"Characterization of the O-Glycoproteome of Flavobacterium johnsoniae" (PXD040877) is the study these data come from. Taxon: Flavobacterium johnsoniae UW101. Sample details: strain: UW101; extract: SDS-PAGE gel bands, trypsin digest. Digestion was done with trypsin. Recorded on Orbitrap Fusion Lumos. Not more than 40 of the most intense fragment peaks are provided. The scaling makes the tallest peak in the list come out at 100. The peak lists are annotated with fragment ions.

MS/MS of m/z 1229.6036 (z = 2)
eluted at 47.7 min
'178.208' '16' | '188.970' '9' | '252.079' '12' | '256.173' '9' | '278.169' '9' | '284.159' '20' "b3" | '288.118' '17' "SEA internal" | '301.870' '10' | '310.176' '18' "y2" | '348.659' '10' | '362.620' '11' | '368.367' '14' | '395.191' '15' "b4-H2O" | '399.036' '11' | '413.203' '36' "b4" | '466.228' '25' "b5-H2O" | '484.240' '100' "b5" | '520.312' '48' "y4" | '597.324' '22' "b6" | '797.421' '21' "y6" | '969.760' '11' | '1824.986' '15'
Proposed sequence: [Delta:H(2)C(2)]-LGSEAISTYENGQSVVYNPLYK
How sure: about even, 40%
Observed mass: 2457.193 Da